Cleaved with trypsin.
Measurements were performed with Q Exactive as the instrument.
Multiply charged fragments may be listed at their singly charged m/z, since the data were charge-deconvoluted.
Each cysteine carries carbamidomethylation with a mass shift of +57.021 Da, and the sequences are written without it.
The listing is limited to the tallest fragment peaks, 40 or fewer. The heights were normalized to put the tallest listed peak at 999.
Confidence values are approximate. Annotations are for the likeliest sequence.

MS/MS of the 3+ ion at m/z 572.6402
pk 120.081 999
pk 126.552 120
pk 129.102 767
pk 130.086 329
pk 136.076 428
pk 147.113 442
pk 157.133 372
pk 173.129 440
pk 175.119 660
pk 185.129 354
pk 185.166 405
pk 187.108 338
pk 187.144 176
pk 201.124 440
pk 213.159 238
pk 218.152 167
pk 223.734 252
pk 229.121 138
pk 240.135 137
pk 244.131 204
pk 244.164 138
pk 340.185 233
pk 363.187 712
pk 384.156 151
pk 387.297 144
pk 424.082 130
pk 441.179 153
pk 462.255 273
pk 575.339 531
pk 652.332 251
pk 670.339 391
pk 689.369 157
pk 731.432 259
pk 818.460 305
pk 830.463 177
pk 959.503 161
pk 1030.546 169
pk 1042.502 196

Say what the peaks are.
129.10 → y1-H2O
363.19 → y3
575.34 → y5
147.11 → y1
670.34 → b6
130.09 → y1-NH3
818.46 → y8
462.26 → y4
731.43 → y7
652.33 → b6-H2O
340.19 → PLE internal
244.13 → b2
1042.50 → b10

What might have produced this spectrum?
KDPLESIDSGVLVSEK 99%

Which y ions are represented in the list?
y1, y3, y4, y5, y7 and y8.